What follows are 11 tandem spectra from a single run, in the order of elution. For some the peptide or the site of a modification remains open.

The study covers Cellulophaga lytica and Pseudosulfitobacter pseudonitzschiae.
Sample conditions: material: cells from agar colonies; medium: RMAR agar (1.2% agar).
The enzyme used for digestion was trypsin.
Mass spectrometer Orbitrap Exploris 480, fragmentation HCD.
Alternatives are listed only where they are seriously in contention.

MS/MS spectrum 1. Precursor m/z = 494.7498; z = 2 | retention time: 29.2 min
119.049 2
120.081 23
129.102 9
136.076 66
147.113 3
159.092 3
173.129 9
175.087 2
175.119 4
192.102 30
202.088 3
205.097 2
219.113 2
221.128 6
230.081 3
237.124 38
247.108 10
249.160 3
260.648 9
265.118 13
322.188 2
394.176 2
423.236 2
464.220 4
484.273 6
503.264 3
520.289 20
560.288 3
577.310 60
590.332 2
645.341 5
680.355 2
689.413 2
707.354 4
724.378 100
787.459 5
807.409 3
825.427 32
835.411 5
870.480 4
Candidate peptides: {"YTFGPTFR": "confident, 99%"}
Molecular formula: C48H65N11O12 | Intensity explained: 78% | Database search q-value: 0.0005 | Protein's organism: Cellulophaga lytica | Precursor neutral mass: 987.485 Da
Explained peaks: imm F 120.08; imm Y 136.08; y1 175.12; internal-FG 205.10; a2 237.12; b2-18 247.11; y4^2 260.65; b2 265.12; y2 322.19; b3-18 394.18; y3 423.24; y4-17 503.26; y4 520.29; y5-17 560.29; y5 577.31; y6-17 707.35; y6 724.38; y7-18 807.41; y7 825.43

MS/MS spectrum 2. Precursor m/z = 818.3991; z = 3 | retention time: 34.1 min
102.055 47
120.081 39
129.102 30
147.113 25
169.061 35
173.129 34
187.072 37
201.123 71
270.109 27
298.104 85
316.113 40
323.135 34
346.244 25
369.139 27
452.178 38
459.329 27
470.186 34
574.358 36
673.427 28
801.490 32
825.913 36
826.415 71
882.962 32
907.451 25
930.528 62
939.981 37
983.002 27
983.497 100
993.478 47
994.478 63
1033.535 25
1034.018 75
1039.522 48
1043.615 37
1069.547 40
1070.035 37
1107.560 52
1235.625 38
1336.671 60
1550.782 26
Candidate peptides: {"EGEATSNLTDEDFLEQVDLAKK isolated at M+1": "likely, 80%", "EGEATSN[+0.9840]LTDEDFLEQVDLAKK": "unlikely, 20%"}
The extra dalton could be deamidation or an isotope peak.
Protein's organism: Cellulophaga lytica | Precursor neutral mass: 2452.175 Da (M+1 peak)
Explained peaks (first sequence): a1 102.06; imm F 120.08; y1-18 129.10; y1 147.11; b2-18 169.06; b2 187.07; b3-18 298.10; b3 316.11; y3 346.24; b4-18 369.14; y4 459.33; b5-18 470.19; y5 574.36; y6 673.43; y7 801.49; y14^2 825.91; y14^2+i 826.42; y8 930.53; y17^2 983.00; y17^2+i 983.50; y18^2 1033.54; y9 1043.62

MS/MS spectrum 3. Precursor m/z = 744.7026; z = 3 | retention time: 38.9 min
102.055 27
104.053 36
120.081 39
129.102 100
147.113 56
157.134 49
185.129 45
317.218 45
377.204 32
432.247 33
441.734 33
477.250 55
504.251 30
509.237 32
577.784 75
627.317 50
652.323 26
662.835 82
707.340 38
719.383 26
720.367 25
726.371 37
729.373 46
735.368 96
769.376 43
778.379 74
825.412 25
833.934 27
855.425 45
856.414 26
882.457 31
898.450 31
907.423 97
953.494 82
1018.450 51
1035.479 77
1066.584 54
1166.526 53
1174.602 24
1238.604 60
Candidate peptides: {"GVKEPEELALMQEACNITEK": "probable, 90%"}
Protein's organism: Cellulophaga lytica | Precursor neutral mass: 2231.086 Da
Explained peaks: imm E 102.06; imm M 104.05; a2 129.10; y1 147.11; internal-LA-28 157.13; internal-LA 185.13; y3 377.20; b8^2 441.73; b9^2 477.25; y9-18^2 509.24; y6 707.34; b7 769.38; y7 778.38; b8 882.46; y8 907.42; b9 953.49; y9-17 1018.45; y9 1035.48; b10 1066.58; y10 1166.53

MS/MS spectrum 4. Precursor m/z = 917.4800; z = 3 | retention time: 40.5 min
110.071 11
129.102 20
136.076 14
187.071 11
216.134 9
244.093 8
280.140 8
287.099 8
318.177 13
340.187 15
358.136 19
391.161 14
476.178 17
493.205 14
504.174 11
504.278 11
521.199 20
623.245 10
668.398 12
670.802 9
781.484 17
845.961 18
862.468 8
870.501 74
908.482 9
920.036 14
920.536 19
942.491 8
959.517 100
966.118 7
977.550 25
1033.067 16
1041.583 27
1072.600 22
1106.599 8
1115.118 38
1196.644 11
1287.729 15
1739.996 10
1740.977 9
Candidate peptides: {"ADGNYFQDVPLEISKLPTGSLSVNGK isolated at M+1": "confident, 99%"}
Molecular formula: C122H193N31O41 | Intensity explained: 84% | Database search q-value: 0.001 | Protein's organism: Cellulophaga lytica | Precursor neutral mass: 2749.418 Da (M+1 peak)
Explained peaks: y1-18 129.10; imm Y 136.08; b2 187.07; internal-SK 216.13; b3 244.09; internal-DGN 287.10; y3 318.18; internal-PLE 340.19; b4 358.14; internal-FQD 391.16; a5 493.21; b5-17 504.17; y5 504.28; b5 521.20; internal-PLEISK 668.40; y9 862.47; y17^2 870.50; y18^2 920.04; y18^2+i 920.54; y10-17 942.49; y10 959.52; y19^2 977.55; y20-17^2 1033.07; y20^2 1041.58; y11 1072.60; y21-17^2 1106.60; y21^2 1115.12; y22^2 1196.64; y13 1287.73; y17 1740.00

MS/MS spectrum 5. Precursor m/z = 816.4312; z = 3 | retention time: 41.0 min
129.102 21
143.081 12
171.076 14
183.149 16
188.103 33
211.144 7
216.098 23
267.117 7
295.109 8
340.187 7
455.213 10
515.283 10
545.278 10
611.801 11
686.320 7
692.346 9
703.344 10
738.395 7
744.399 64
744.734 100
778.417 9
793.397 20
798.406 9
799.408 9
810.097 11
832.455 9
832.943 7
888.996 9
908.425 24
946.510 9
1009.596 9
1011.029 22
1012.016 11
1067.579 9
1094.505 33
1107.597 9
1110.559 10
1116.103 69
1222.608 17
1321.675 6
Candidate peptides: {"NTPIEDLKTLVKWDTFNGAAGR isolated at M+1": "confident, 99%"}
Molecular formula: C109H172N30O34 | Intensity explained: 79% | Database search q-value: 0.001 | Protein's organism: Cellulophaga lytica | Precursor neutral mass: 2446.272 Da (M+1 peak)
Explained peaks: internal-AA 143.08; internal-PI-28 183.15; a2 188.10; internal-PI 211.14; b2 216.10; internal-PIE 340.19; internal-PIED 455.21; y6 545.28; y11^2 611.80; y7 692.35; y20^3 744.40; y20^3+i 744.73; y8 793.40; precursor-18^3 810.10; y15^2 832.46; y16^2 889.00; y9 908.43; y17^2 946.51; y18^2 1011.03; y19^2 1067.58; y10 1094.51; b10-18 1107.60; y20^2 1116.10; y11 1222.61; y12 1321.68

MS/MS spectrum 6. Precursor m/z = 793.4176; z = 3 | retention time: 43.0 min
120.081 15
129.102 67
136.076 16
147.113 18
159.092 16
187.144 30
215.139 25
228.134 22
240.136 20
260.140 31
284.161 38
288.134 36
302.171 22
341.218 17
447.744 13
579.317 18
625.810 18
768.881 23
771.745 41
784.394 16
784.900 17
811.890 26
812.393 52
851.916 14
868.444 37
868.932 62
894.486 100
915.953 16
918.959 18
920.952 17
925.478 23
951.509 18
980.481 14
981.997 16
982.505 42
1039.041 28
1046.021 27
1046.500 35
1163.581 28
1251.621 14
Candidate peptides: {"TSILNILSGLDSPDSGQVNYRK isolated at M+1": "possible, 60%", "TSILN[+0.9840]ILSGLDSPDSGQVNYRK": "unlikely, 30%"}
The extra dalton could be deamidation or an isotope peak.
Protein's organism: Cellulophaga lytica | Precursor neutral mass: 2377.231 Da (M+1 peak)
Explained peaks (first sequence): y1-18 129.10; imm Y 136.08; y1 147.11; b3-18 284.16; b3 302.17; internal-ILN 341.22; y11^2 625.81; y15^2 811.89; y15^2+i 812.39; y16^2 868.44; y8 951.51; y18^2 982.00; y18^2+i 982.51; y10 1163.58

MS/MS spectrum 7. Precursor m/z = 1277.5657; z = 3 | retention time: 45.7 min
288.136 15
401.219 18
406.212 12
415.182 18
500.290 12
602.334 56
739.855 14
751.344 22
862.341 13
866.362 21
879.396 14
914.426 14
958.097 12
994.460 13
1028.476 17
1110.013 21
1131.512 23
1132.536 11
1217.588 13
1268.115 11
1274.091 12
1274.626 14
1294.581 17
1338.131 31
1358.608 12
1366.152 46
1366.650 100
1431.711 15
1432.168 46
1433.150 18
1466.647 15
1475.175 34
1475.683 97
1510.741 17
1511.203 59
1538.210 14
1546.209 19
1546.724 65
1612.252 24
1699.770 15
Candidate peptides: {"TTTEC[+71.0371]MAASMGGANTIYN[+0.9840]LAYDAIYHKDNEFGER isolated at M+1": "probable, 85%"}
Protein's organism: Cellulophaga lytica | Precursor neutral mass: 3829.675 Da (M+1 peak)
Explained peaks: b4-18 415.18; y12^2 739.86; y6 751.34; b8-18 862.34; y7 866.36; y15^2 914.43; y8 994.46; y17^2 1028.48; y18^2 1110.01; y9 1131.51; y21^2 1274.09; y10 1294.58; y23^2 1338.13; y24^2 1366.65; y25^2 1432.17; y26-18^2 1466.65; y26^2 1475.68; y27^2 1511.20; y28-17^2 1538.21; y28^2 1546.72; y29^2 1612.25

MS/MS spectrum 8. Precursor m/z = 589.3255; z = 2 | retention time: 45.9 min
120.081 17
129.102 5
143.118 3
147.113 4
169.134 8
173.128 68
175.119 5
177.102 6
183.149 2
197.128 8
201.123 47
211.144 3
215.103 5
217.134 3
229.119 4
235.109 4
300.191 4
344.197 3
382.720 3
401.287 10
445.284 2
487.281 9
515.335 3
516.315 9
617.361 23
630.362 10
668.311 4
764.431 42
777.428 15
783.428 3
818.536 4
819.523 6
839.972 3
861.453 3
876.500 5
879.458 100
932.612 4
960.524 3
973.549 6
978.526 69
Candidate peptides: {"GFPVFPLSWK": "probable, 90%"}
Molecular formula: C61H84N12O12 | Intensity explained: 15% | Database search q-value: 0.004 | Protein's organism: Cellulophaga lytica | Precursor neutral mass: 1176.636 Da
Explained peaks: imm F 120.08; y1-18 129.10; y1 147.11; a2 177.10; y8^2 487.28; y5 630.36; y6 777.43; y7 876.50; y8 973.55

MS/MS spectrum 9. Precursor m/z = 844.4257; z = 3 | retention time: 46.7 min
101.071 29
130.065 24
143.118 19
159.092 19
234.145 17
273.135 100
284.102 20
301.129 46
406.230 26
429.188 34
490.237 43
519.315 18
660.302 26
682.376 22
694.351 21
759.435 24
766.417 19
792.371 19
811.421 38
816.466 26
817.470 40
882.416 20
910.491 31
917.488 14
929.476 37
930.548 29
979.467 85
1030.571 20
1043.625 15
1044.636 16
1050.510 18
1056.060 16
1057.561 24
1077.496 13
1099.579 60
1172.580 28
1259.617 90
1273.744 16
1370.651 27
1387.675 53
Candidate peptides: {"GIGPQMEQTLNQIGIYSFAQVSK, carrying a sodium ion in place of a proton (+21.982 Da) at an undetermined site": "possible, 40%"}
Precursor neutral mass: 2530.255 Da
Explained peaks: imm Q 101.07; a2 143.12; y2 234.15; y7 766.42; y8 929.48; b10 1077.50; y10 1099.58; y21-17^2 1172.58

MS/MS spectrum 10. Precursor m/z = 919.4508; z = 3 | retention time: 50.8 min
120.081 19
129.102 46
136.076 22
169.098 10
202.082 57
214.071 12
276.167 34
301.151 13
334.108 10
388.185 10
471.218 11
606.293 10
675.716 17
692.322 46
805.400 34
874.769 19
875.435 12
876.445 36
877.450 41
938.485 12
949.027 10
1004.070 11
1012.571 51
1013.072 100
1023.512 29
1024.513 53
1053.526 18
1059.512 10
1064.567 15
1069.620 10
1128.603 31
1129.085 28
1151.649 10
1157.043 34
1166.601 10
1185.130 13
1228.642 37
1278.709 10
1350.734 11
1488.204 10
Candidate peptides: {"VDANASLQEFLN[+0.9840]NSNLFAISDVDTR isolated at M+2": "unlikely, 30%", "VDANASLQEFLNN[+0.9840]SNLFAISDVDTR isolated at M+2": "unlikely, 25%", "VDANASLQEFLNNSN[+0.9840]LFAISDVDTR isolated at M+2": "unlikely, 20%", "VDANASLQ[+0.9840]EFLNNSNLFAISDVDTR isolated at M+2": "unlikely, 10%"}
Protein's organism: Cellulophaga lytica | Precursor neutral mass: 2755.331 Da (M+2 peak)
Explained peaks (first sequence): imm F 120.08; y2 276.17; b5 471.22; y6 692.32; y7 805.40; y8 876.45; y8+i 877.45; y9 1023.51; y9+i 1024.51

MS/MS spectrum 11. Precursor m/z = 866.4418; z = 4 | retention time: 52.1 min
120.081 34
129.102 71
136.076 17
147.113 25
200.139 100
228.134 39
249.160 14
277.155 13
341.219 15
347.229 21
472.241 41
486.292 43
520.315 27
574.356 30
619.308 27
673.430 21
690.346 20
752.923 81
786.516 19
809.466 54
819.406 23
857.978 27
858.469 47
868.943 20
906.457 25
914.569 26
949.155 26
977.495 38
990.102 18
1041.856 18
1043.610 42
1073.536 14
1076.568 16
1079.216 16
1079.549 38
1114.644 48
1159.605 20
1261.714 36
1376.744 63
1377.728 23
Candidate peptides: {"NILYDPSHFVLQQLDYIAFIDHYHPYIK": "possible, 60%"}
Precursor neutral mass: 3461.738 Da
Explained peaks: imm F 120.08; y1-18 129.10; imm Y 136.08; y1 147.11; a2 200.14; b2 228.13; b3 341.22; y4 520.32; b5 619.31; y17-18^2 1073.54; y26^3 1079.22; y26^3+i 1079.55